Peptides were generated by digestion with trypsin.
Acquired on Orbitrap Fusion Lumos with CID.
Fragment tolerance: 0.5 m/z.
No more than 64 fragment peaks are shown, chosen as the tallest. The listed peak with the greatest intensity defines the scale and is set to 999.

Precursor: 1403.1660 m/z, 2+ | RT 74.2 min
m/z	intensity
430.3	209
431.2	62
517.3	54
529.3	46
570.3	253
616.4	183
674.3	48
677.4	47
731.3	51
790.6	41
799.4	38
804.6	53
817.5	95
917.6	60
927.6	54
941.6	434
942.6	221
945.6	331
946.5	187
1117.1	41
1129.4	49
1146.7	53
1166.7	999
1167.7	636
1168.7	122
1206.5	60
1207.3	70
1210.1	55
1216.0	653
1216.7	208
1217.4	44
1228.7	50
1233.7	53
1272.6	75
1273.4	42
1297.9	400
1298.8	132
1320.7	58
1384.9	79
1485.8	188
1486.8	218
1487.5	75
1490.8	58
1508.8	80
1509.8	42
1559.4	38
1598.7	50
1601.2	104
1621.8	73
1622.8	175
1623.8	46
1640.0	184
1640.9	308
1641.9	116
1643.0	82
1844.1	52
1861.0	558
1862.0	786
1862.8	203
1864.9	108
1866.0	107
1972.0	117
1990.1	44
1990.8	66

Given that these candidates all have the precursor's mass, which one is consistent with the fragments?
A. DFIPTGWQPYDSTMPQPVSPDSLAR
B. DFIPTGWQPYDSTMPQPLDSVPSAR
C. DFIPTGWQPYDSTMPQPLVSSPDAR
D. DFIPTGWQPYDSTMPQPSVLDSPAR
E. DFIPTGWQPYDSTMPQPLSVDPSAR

Candidate B. Compare the matched b and y ions: 13 for A, 17 for B, 14 for C, 14 for D and 15 for E.

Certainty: 99%
Annotated peaks: y4+ = 430.3 | y4+ 13C = 431.2 | y5+ = 529.3 | y6+ = 616.4 | y7+ = 731.3 | b7-H2O+ = 799.4 | b7+ = 817.5 | a8+ = 917.6 | b8-H2O+ = 927.6 | y9+ = 941.6 | y9+ 13C = 942.6 | b8+ = 945.6 | b8+ 13C = 946.5 | y11+ = 1166.7 | y11+ 13C = 1167.7 | y22++ = 1216.0 | y12+ = 1297.9 | y12+ 13C = 1298.8 | b11+ = 1320.7 | y14+ = 1485.8 | y14+ 13C = 1486.8 | b13-H2O+ = 1490.8 | b13+ = 1508.8 | b13+ 13C = 1509.8 | b14-H2O+ = 1621.8 | b14-NH3+ = 1622.8 | b14-NH3+ 13C = 1623.8 | b14+ = 1640.0 | y17+ = 1861.0 | y17+ 13C = 1862.0 | b16+ = 1864.9 | b16+ 13C = 1866.0 | y18-NH3+ = 1972.0